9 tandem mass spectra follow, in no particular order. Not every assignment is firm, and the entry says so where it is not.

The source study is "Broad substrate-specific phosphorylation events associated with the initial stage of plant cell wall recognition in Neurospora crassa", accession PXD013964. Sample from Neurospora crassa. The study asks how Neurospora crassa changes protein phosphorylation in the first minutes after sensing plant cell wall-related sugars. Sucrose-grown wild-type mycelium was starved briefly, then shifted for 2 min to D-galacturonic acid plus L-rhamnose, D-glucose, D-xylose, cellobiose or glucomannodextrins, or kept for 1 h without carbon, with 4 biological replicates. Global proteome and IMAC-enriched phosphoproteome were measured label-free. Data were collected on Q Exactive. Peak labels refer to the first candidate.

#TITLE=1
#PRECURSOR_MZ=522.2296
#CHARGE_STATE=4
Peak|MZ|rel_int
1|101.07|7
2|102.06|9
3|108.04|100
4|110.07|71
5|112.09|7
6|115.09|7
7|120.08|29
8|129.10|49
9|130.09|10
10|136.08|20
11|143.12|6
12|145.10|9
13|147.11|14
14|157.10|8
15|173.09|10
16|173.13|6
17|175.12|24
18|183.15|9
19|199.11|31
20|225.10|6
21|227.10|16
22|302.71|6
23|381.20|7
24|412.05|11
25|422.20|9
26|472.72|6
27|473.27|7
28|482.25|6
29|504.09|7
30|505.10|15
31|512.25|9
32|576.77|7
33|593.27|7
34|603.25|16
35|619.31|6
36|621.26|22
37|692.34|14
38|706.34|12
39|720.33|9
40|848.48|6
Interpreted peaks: none
Potential peptides: no peptide assigned

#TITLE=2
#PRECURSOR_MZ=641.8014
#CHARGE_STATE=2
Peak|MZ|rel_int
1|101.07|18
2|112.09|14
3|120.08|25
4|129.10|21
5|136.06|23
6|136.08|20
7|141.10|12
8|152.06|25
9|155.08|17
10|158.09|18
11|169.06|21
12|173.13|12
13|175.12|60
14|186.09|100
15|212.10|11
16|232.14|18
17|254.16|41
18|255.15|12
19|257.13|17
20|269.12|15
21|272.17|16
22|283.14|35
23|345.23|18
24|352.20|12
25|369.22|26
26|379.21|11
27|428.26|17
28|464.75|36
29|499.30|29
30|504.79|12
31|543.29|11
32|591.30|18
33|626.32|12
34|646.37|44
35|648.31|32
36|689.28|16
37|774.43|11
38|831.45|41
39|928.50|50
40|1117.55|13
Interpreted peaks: y1 +R at 175.12, y2 +G at 232.14, y3 +L at 345.23, b2 +AN at 186.09, b3 +A at 257.13, y4-H3PO4 at 428.26, y5-H3PO4 at 499.30, y6-H3PO4 at 646.37, y7-H3PO4 at 774.43, y8-H3PO4 at 831.45, y9-H3PO4 at 928.50, y9-H3PO4 2+ at 464.75, b2-NH3 at 169.06, a2 at 158.09, int. PG at 155.08, int. NAP at 283.14, immonium Q at 101.07, immonium R-NH3 at 112.09, immonium F at 120.08
Potential peptides:
- ANAPGQFAT(ph)LGR (99%)
Modifications: phosphorylation on T9; Calculated monoisotopic mass: 1281.5867 Da; Explained intensity: 62%; Bonds covered: 5 of 11; Order taken from the database: A1-N2, P4-T9

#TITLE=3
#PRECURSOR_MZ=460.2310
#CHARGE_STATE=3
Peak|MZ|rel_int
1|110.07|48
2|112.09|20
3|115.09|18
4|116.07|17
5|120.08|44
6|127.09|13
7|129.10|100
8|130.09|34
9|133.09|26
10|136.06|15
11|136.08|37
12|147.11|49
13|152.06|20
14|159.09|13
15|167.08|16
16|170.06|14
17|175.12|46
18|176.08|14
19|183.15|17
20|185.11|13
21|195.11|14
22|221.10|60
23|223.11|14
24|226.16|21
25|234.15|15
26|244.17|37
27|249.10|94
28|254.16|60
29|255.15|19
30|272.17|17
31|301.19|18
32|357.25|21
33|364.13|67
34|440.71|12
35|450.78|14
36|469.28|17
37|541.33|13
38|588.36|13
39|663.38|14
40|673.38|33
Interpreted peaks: none
Potential peptides: unknown

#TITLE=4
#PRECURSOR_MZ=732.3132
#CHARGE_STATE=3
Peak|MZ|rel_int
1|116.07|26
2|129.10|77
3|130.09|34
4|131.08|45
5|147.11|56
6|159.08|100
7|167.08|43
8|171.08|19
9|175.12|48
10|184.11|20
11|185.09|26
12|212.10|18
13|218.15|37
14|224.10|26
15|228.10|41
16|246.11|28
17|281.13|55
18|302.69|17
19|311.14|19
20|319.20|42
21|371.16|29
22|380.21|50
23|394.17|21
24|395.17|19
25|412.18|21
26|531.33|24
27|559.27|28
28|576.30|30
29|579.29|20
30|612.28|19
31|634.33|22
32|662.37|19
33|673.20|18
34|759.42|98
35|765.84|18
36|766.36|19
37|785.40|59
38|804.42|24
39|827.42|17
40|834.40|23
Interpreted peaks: none
Potential peptides: unidentified

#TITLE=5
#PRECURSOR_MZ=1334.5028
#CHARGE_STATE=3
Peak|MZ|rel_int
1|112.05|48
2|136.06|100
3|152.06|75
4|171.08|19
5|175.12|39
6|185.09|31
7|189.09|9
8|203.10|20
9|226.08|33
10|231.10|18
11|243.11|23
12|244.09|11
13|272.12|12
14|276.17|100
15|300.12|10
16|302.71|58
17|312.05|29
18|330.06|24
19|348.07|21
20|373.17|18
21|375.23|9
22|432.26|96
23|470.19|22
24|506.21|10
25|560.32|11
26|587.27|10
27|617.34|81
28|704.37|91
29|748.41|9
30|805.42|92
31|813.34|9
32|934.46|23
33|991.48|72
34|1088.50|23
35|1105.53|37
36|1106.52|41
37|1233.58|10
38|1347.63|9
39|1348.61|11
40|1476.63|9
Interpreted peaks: none
Potential peptides: unknown

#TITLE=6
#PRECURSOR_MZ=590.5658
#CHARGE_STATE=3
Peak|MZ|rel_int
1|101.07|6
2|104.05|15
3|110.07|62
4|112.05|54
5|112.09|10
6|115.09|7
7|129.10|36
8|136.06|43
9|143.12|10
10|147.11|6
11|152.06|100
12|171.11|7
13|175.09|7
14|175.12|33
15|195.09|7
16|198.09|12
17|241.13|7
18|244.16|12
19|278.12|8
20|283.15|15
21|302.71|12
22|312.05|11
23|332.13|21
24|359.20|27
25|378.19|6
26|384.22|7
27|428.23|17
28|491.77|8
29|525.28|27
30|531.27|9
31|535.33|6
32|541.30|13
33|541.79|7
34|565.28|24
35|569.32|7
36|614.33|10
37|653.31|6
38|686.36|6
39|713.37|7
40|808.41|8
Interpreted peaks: none
Potential peptides: none found

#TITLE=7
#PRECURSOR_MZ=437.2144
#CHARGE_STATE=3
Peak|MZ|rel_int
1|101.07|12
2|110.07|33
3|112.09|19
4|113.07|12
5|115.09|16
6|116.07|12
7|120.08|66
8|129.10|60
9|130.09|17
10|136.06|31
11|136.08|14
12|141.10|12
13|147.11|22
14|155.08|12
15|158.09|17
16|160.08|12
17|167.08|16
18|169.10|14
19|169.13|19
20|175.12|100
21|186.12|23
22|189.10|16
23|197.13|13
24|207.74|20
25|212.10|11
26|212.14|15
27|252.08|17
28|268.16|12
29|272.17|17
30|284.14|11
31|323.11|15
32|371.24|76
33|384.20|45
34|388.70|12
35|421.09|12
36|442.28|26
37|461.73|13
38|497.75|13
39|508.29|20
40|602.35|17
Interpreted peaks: none
Potential peptides: no reliable match

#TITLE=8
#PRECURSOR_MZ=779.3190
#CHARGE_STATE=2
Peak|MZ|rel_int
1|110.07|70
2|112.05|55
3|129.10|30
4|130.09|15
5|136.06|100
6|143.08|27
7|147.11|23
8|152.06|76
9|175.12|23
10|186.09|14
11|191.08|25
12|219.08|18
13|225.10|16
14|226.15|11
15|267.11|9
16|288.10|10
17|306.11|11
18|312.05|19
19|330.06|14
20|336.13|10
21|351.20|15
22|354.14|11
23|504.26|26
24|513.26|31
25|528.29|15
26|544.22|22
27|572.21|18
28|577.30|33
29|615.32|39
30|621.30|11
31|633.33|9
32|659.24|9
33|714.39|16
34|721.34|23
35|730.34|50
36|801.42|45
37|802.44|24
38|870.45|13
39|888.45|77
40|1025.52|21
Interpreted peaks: y1 +R at 175.12, b2 +SM at 219.08, b3 +S at 306.11, b5 +EH at 572.21, b6 +S at 659.24, y6-H3PO4 at 528.29, y7-H3PO4 at 615.32, y8-H3PO4 at 714.39, y9-H3PO4 at 801.42, y10-H3PO4 at 888.45, y11-H3PO4 at 1025.52, y11-H3PO4 2+ at 513.26, y13-H3PO4 2+ at 621.30, b3-H2O at 288.10, a2 at 191.08, a5 at 544.22, p-H3PO4 2+ at 730.34, int. HS at 225.10, int. EH at 267.11, int. SEH-H2O at 336.13, int. SEH at 354.14, immonium H at 110.07, y9-H3PO4 iso1 at 802.44
Potential peptides:
- SMSEHSSVSGGGLS(ph)R (90%)
- SMSEHSSVS(ph)GGGLSR (10%)
The doubt is over which residue is modified.
Modifications: phosphorylation on S14; Calculated monoisotopic mass: 1556.6290 Da; Explained intensity: 54%; Bonds covered: 5 of 14; Order taken from the database: S1-M2, E4-H5, S7-S14

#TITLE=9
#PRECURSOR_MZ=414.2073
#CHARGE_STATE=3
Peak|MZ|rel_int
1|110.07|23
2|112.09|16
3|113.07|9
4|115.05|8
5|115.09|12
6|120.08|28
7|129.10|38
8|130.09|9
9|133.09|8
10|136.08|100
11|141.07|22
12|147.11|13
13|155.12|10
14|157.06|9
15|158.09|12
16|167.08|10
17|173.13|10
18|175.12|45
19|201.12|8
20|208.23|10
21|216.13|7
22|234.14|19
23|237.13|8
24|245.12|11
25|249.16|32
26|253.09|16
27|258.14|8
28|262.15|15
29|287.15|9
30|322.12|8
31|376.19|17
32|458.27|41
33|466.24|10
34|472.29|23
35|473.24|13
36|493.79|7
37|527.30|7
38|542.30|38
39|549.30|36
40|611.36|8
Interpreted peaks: y1 +R at 175.12, y2 +S at 262.15, y4 +PI at 472.29, y8 2+ at 458.27, y9 2+ +A at 493.79, y1-NH3 at 158.09, y2-NH3 at 245.12, y5-NH3 at 611.36, b2-H3PO4 at 157.06, immonium R-NH3 at 112.09
Potential peptides:
- SS(ph)ASSLRPISR (55%)
- S(ph)SASSLRPISR (45%)
The doubt is over which residue is modified.